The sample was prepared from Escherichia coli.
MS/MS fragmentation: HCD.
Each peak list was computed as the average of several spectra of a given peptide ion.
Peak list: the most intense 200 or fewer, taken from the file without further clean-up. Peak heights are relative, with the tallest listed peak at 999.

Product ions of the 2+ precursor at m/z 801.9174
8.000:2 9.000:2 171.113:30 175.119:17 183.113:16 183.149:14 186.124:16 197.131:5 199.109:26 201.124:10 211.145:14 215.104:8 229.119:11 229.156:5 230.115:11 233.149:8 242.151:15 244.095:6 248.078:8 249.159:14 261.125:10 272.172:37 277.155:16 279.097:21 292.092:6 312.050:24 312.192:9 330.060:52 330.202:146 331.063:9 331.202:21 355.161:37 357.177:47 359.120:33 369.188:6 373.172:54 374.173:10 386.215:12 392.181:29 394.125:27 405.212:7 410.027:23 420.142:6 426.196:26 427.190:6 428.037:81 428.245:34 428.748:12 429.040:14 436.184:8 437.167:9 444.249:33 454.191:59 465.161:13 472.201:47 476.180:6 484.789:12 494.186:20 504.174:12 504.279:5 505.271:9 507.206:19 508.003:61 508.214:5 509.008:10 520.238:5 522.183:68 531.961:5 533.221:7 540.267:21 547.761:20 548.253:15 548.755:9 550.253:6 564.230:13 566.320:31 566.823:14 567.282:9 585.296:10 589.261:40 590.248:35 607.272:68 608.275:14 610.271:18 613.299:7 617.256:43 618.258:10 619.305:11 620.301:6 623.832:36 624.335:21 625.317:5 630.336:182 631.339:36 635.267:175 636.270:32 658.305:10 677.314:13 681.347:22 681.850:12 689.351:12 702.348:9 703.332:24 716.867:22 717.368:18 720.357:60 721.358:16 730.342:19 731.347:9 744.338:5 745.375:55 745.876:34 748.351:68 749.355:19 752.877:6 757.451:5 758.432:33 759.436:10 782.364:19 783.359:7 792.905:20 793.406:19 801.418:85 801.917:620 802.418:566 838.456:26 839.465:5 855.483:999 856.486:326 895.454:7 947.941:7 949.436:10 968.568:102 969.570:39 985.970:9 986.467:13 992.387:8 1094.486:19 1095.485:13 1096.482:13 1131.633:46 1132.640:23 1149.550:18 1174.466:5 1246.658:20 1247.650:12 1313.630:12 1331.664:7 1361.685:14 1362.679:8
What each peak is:
175.12,y1 +R
272.17,y2 +P
386.22,y3 +N
630.34,y5 +PF
758.43,y6 +K
855.48,y7 +P
428.25,y7++
968.57,y8 +I
484.79,y8++
1131.63,y9 +Y
566.32,y9++
1246.66,y10 +D
623.83,y10++
1361.69,y11 +D
681.35,y11++
716.87,y12++ +A
745.38,y13++ +G
171.11,b2 +IG
242.15,b3 +A
357.18,b4 +D
472.20,b5 +D
635.27,b6 +Y
748.35,b7 +I
1331.66,b12
369.19,y3-NH3
838.46,y7-NH3
454.19,b5-H2O
617.26,b6-H2O
730.34,b7-H2O
607.27,a6
720.36,a7
792.91,parent-H2O++
801.92,parent++
183.15,internal IP-CO
211.15,internal IP
244.10,internal GAD
249.16,internal YI-CO
277.16,internal YI
279.10,internal DY
359.12,internal GADD
392.18,internal DYI
394.13,internal DDY
465.16,internal ADDY
507.21,internal DDYI
428.75,y7++ isotope
508.21,internal DDYI isotope
566.82,y9++ isotope
608.28,a6 isotope
618.26,b6-H2O isotope
624.34,y10++ isotope
631.34,y5 isotope
636.27,b6 isotope
681.85,y11++ isotope
717.37,y12++ isotope
721.36,a7 isotope
731.35,b7-H2O isotope
745.88,y13++ isotope
749.36,b7 isotope
759.44,y6 isotope
793.41,parent-H2O++ isotope
802.42,parent++ isotope
839.47,y7-NH3 isotope
856.49,y7 isotope
969.57,y8 isotope
1132.64,y9 isotope
1247.65,y10 isotope
1362.68,y11 isotope
Call: IGADDYIPKPFNPR (very strong)
PTMs: none
Chemical formula: C74H111N19O21
Calculated monoisotopic mass: 1601.8202 Da
Cleavages seen: 12 of 13
Protein: DNA-binding dual transcriptional regulator OmpR (ompR, P0AA16)
Protein positions: 97-110
Taxon: Escherichia coli